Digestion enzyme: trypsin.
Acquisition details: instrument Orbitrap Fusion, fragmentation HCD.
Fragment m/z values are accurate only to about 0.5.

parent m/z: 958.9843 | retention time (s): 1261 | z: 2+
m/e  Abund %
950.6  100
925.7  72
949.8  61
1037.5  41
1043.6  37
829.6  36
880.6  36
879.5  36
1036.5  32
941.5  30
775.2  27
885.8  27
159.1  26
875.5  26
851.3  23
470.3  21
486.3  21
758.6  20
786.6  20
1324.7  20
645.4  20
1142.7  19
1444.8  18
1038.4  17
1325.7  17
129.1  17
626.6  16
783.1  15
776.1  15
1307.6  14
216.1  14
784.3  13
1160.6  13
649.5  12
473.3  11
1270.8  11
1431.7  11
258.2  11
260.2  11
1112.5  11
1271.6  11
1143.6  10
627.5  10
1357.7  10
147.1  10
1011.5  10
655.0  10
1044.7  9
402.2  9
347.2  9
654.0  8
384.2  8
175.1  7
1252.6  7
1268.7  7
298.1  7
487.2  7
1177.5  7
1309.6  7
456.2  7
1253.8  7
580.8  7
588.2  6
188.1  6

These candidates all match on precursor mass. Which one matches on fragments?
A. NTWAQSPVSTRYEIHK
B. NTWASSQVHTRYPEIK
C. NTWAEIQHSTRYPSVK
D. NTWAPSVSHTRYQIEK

B
Matched b and y ions stand at 8 for A, 21 for B, 9 for C and 9 for D.

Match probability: 99%
Fragment ions: 949.8 = parent-H2O²⁺, 1043.6 = y8, 829.6 = b14²⁺, 775.2 = b7, 159.1 = Imm-W, 486.3 = y4, 758.6 = y13²⁺, 1142.7 = y9, 1444.8 = y12, 129.1 = y1-H2O, 776.1 = b7 iso1, 216.1 = b2, 649.5 = y5, 473.3 = b4, 1270.8 = y10, 1431.7 = b12, 260.2 = y2, 1112.5 = b10, 1143.6 = y9 iso1, 1357.7 = y11, 147.1 = y1, 1011.5 = b9, 1044.7 = y8 iso1, 402.2 = b3, 384.2 = b3-H2O, 1252.6 = y10-H2O, 1268.7 = b11, 487.2 = y4 iso1, 456.2 = b4-NH3, 188.1 = a2